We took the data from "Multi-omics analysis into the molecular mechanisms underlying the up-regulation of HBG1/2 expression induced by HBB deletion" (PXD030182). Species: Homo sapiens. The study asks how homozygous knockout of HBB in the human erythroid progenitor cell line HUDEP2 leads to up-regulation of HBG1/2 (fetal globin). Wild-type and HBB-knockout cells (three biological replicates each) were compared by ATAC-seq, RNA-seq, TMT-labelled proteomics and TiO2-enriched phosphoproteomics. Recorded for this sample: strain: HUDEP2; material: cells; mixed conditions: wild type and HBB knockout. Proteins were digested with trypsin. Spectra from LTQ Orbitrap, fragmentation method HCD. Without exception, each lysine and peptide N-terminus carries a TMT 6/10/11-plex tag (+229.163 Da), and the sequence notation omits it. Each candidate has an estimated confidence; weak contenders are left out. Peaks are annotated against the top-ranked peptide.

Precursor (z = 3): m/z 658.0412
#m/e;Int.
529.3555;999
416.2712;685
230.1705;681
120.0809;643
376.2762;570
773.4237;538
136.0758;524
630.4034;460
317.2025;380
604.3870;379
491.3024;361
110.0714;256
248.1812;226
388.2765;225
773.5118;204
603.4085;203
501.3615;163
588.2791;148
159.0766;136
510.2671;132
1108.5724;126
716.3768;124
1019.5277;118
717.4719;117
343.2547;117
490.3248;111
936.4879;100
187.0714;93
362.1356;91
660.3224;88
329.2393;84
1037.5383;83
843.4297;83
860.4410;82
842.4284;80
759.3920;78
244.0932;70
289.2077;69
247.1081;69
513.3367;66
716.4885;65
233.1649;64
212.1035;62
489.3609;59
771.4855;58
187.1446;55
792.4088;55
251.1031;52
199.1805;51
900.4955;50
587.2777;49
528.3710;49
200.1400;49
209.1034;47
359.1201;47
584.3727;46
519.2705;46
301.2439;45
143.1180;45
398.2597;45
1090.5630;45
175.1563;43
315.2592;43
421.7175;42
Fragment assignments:
ion	m/z
F immonium	120.0809
Y immonium	136.0758
cleaved tag	230.1705
a1+	301.2439
b1+	329.2393
y1+	376.2762
a2+	388.2765
b2-H2O+	398.2597
b2+	416.2712
y2+	491.3024
a3+	501.3615
b3+	529.3555
y3+	604.3870
y4+	717.4719
b5+	773.4237
b6+	936.4879
b7-H2O+	1019.5277
b7+	1037.5383
b8-H2O+	1090.5630
b8+	1108.5724
Interpretation: VSLEDYTAFLIDK
Confidence: very strong
Runners-up: n/a
Modifications: only the fixed ones
Precursor error: +2.4 ppm
Cleavages seen: 11 of 12
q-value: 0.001
Specificity: one end was not made by the enzyme